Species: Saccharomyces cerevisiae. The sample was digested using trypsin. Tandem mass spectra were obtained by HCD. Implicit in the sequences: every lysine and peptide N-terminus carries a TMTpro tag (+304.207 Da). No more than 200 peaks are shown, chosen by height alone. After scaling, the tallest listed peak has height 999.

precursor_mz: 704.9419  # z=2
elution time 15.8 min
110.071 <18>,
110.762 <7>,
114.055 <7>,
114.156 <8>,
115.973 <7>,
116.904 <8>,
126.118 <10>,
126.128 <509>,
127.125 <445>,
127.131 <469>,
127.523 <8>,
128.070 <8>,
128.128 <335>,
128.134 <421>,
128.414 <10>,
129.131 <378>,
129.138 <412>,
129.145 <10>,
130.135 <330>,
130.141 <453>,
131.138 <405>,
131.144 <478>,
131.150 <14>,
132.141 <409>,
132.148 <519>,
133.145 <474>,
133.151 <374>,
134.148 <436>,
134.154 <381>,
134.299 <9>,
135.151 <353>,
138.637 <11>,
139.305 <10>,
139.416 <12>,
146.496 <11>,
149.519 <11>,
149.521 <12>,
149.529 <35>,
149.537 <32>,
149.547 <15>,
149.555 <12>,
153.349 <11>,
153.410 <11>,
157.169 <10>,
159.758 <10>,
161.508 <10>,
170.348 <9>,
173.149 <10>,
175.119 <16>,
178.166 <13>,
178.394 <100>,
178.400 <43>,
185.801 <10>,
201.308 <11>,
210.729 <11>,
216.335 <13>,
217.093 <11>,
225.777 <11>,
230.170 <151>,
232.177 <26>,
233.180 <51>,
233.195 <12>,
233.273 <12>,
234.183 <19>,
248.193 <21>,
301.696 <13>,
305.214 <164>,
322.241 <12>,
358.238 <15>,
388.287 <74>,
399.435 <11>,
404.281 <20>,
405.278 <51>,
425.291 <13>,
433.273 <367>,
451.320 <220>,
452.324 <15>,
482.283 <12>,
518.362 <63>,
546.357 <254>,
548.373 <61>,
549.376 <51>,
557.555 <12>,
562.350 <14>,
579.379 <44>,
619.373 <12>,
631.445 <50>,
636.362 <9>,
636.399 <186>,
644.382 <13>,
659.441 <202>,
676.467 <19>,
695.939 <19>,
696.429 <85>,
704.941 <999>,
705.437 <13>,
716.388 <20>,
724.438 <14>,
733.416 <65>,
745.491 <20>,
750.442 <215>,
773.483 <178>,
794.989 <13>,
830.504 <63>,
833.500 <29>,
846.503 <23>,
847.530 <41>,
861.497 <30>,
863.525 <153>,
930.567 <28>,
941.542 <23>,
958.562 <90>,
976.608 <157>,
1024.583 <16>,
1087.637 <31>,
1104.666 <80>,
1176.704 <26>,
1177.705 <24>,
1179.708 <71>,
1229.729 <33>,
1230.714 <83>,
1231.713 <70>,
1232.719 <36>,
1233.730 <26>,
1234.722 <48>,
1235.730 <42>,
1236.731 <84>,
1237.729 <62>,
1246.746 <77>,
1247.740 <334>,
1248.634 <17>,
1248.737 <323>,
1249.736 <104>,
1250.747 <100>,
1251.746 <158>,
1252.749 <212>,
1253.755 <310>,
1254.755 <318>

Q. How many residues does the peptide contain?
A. Residues: 7.

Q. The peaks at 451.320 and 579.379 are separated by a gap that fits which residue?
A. Spacing 128.059 -> glutamine (Q), residue mass 128.059.

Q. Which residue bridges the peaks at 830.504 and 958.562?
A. The gap is 128.058, which matches glutamine (Q), residue mass 128.059.

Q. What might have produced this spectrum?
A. QLLNGQK, probability 99%

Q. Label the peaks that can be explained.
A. 704.941 [precursor^2+], 132.148 [tag reporter], 126.128 [tag reporter], 131.144 [tag reporter], 133.145 [tag reporter], 127.131 [tag reporter], 130.141 [tag reporter], 127.125 [tag reporter], 134.148 [tag reporter], 128.134 [tag reporter], 129.138 [tag reporter], 132.141 [tag reporter], 131.138 [tag reporter], 134.154 [tag reporter], 129.131 [tag reporter], 133.151 [tag reporter], 433.273 [b1], 135.151 [tag reporter], 128.128 [tag reporter], 130.135 [tag reporter], 546.357 [b2], 451.320 [y1], 750.442 [y4], 659.441 [b3], 636.399 [y3], 773.483 [b4], 305.214 [whole tag], 976.608 [y6], 863.525 [y5], 958.562 [b6], 696.429 [precursor-17^2+], 733.416 [y4-17], 518.362 [a2], 830.504 [b5], 405.278 [a1], 631.445 [a3], 579.379 [y2], 930.567 [a6], 846.503 [y5-17], 941.542 [b6-17], 745.491 [a4], 695.939 [precursor-18^2+], 452.324 [y1 13C], 562.350 [y2-17], 131.150 [tag reporter], 705.437 [precursor^2+ 13C], 619.373 [y3-17], 126.118 [tag reporter], 129.145 [tag reporter]

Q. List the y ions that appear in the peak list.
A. y1, y2, y3, y4, y5 and y6.

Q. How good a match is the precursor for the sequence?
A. Calculated m/z: 704.9420; error: -0.2 ppm.

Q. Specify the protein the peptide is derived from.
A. Large ribosomal subunit protein uL13A (RPL16A, P26784), residues 26 to 32.

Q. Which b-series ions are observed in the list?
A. b1, b2, b3, b4, b5 and b6.